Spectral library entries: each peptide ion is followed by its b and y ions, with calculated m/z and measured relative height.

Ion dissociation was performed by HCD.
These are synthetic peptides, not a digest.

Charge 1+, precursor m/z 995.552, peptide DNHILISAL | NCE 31
367.136 (1000) "b3+"
480.220 (720) "b4+"
593.304 (620) "b5+"
706.388 (180) "b6+"
766.482 (20) "y7+"
793.420 (30) "b7+"
864.457 (20) "b8+"

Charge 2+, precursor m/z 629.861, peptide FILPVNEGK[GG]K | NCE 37
147.113 (50) "y1+"
261.160 (830) "b2+"
389.251 (280) "y2+"
443.243 (270) "y7++"
446.272 (250) "y3+"
499.785 (30) "y8++"
575.315 (170) "y4+"
689.358 (450) "y5+"
788.426 (210) "y6+"
870.472 (20) "b8+"
885.479 (1000) "y7+"
998.563 (210) "y8+"

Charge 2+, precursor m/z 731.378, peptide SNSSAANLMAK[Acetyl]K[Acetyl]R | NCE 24
175.119 (220) "y1+"
202.082 (170) "b2+"
289.114 (60) "b3+"
345.224 (250) "y2+"
515.330 (330) "y3+"
518.221 (130) "b6+"
586.367 (640) "y4+"
630.840 (150) "y11++"
717.408 (1000) "y5+"
745.348 (220) "b8+"
830.492 (540) "y6+"
876.388 (60) "b9+"
944.535 (710) "y7+"
1015.572 (690) "y8+"
1086.609 (370) "y9+"
1173.641 (200) "y10+"
1260.673 (40) "y11+"

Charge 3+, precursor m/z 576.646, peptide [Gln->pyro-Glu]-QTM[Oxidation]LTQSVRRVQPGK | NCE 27
147.113 (150) "y1+"
204.134 (20) "y2+"
301.187 (110) "y3+"
360.122 (350) "b3+"
473.206 (30) "b4+"
513.812 (90) "y9++"
574.254 (60) "b5+"
577.841 (300) "y10++"
628.365 (1000) "y11++"
684.907 (710) "y12++"
714.375 (230) "b12++"
758.425 (100) "y13++"
791.412 (270) "b14++"

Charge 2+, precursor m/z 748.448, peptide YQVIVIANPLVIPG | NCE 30
173.092 (1000) "y2+"
286.176 (130) "y3+"
292.129 (180) "b2+"
391.198 (140) "b3+"
504.282 (80) "b4+"
603.350 (100) "b5+"
716.434 (80) "b6+"
787.471 (50) "b7+"
901.514 (190) "b8+"
998.567 (40) "b9+"
1111.651 (50) "b10+"
1210.719 (30) "b11+"

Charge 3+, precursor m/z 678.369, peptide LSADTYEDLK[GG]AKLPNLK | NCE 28
147.113 (70) "y1+"
201.123 (450) "b2+"
260.197 (60) "y2+"
374.240 (20) "y3+"
387.187 (50) "b4+"
471.293 (230) "y4+"
488.235 (30) "b5+"
513.327 (70) "y8++"
569.869 (70) "y9++"
584.377 (90) "y5+"
627.382 (140) "y10++"
691.904 (260) "y11++"
712.472 (50) "y6+"
773.435 (430) "y12++"
783.509 (110) "y7+"
823.959 (450) "y13++"
830.433 (40) "b14++"
881.473 (550) "y14++"
887.455 (50) "b15++"
916.991 (1000) "y15++"
960.507 (910) "y16++"
1025.647 (70) "y8+"
1138.731 (30) "y9+"
1253.758 (30) "y10+"
1449.722 (40) "b12+"

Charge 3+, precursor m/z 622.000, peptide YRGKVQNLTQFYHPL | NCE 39
132.102 (20) "y1+"
229.155 (1000) "y2+"
302.682 (40) "b5++"
320.172 (100) "b2+"
366.214 (160) "y3+"
366.711 (60) "b6++"
423.733 (50) "b7++"
480.275 (50) "b8++"
505.288 (130) "b4+"
529.277 (30) "y4+"
530.799 (30) "b9++"
594.828 (60) "b10++"
604.357 (70) "b5+"
668.362 (30) "b11++"
676.345 (40) "y5+"
732.415 (120) "b6+"
804.404 (30) "y6+"
846.458 (100) "b7+"
905.452 (60) "y7+"
959.542 (20) "b8+"
1060.590 (20) "b9+"
1188.648 (30) "b10+"
1335.717 (40) "b11+"
1498.780 (20) "b12+"

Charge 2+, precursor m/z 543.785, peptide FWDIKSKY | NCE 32
182.081 (240) "y1+"
310.176 (160) "y2+"
319.697 (10) "y5++"
334.155 (350) "b2+"
377.211 (40) "y6++"
397.208 (240) "y3+"
449.182 (340) "b3+"
470.250 (230) "y7++"
525.303 (340) "y4+"
562.266 (30) "b4+"
638.387 (320) "y5+"
690.361 (10) "b5+"
753.414 (1000) "y6+"
777.393 (60) "b6+"
905.488 (40) "b7+"
939.493 (300) "y7+"

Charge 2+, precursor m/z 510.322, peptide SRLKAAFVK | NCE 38
147.113 (1000) "y1+"
244.140 (170) "b2+"
246.181 (410) "y2+"
278.682 (60) "b5++"
314.200 (100) "b6++"
357.224 (70) "b3+"
387.735 (190) "b7++"
393.250 (80) "y3+"
437.269 (40) "b8++"
464.287 (40) "y4+"
485.319 (250) "b4+"
535.324 (40) "y5+"
556.357 (340) "b5+"
627.394 (640) "b6+"
663.419 (20) "y6+"
774.462 (1000) "b7+"
776.503 (40) "y7+"
873.531 (230) "b8+"

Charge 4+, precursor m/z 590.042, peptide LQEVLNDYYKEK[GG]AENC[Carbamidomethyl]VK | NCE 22
136.075 (300) "imm Y"
147.113 (40) "y1+"
242.150 (450) "b2+"
246.181 (10) "y2+"
360.671 (10) "y6++"
371.193 (160) "b3+"
406.212 (10) "y3+"
407.208 (20) "y9+++"
461.563 (10) "y10+++"
470.261 (270) "b4+"
481.740 (50) "y7++"
515.917 (100) "y11+++"
520.255 (90) "y4+"
546.261 (40) "y8++"
546.611 (20) "b12+++"
554.259 (100) "y12+++"
570.290 (10) "b13+++"
583.345 (150) "b5+"
592.274 (150) "y13+++"
610.309 (220) "y9++"
629.968 (150) "y14+++"
649.297 (130) "y5+"
651.318 (20) "b15+++"
662.991 (120) "y15+++"
691.840 (1000) "y10++"
697.388 (40) "b6+"
706.005 (480) "y16+++"
720.334 (150) "y6+"
737.684 (60) "b17+++"
748.692 (120) "y17+++"
773.372 (430) "y11++"
812.415 (250) "b7+"
819.412 (20) "b12++"
830.885 (490) "y12++"
887.907 (370) "y13++"
944.449 (230) "y14++"
962.472 (20) "y7+"
975.478 (20) "b8+"
993.983 (20) "y15++"
1091.515 (20) "y8+"